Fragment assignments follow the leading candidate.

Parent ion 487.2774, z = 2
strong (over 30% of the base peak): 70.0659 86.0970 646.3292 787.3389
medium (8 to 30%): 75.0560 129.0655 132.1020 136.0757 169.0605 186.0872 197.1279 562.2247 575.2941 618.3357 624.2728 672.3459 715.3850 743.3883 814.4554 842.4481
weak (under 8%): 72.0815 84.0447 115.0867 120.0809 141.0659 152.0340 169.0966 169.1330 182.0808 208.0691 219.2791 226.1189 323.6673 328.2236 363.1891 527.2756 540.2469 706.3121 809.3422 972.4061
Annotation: 132.1020 (y1 +I); 328.2236 (y3 +PV); 169.0966 (b2 +AP); 575.2941 (b5 +RYS); 646.3292 (b6 +A); 323.6673 (b6^2+); 743.3883 (b7 +P); 842.4481 (b8 +V); 363.1891 (b7-H2O^2+); 618.3357 (a6); 715.3850 (a7); 814.4554 (a8); 672.3459 (internal PRYSAP); 70.0659 (P immonium); 72.0815 (V immonium); 86.0970 (L/I immonium); 136.0757 (Y immonium)
Suggested sequence: APRYSAPVI 0.95
PTMs: none
Formula: C45H72N12O12
Bond coverage: 5 of 8
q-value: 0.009
Protein match: Methionine synthase (MTR, Q99707)
Position in protein: 873-881
Precursor neutral mass: 972.540 Da

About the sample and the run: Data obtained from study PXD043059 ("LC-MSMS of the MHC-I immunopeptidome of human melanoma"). Sampled organism(s): Homo sapiens. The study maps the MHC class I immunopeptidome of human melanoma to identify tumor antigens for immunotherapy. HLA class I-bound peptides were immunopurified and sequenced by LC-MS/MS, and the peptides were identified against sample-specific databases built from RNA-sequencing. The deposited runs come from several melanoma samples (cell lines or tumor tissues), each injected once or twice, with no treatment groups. Experimental condition: extract: MHC class I immunoprecipitated peptides. Sample preparation did not include digestion with a protease. What were the spectra measured on? orbitrap.